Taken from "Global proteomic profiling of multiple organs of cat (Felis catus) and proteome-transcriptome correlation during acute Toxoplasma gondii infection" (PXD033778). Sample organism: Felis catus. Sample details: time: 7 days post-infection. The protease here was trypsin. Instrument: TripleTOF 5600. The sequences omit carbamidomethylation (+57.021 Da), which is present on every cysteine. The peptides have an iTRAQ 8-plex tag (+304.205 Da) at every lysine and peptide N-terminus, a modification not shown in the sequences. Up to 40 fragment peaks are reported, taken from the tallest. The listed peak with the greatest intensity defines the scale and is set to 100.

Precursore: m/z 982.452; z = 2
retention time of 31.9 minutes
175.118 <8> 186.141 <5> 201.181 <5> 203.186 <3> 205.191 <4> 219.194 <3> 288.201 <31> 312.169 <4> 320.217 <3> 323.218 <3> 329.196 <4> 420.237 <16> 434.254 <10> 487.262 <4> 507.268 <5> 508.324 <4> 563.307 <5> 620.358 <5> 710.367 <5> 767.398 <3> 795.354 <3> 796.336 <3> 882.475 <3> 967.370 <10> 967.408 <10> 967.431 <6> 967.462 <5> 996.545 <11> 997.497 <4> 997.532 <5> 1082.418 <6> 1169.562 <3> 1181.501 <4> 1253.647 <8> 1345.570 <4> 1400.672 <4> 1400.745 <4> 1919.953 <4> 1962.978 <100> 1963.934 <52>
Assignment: DSLYVDGDCTMDIR [near certain, 99%]
Modified residues: only the fixed ones | Molecular formula: C74[13C]7H130N21[15N]O30S2 | Calculated mass: 1962.8970 Da | Intensity explained: 26% | Bonds covered: 9 of 13 | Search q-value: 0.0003 | Neutral mass: 1962.889 Da | Order taken from the database: G7-D8, C9-D12
Explained peaks:
ion	m/z
y1+	175.12
y2+	288.20
b1+	420.24
b2+	507.27
b3+	620.36
y6+	795.35
b5+	882.48
y8+	967.41
b6+	997.53
y9+	1082.42
b8+	1169.56
y10+	1181.50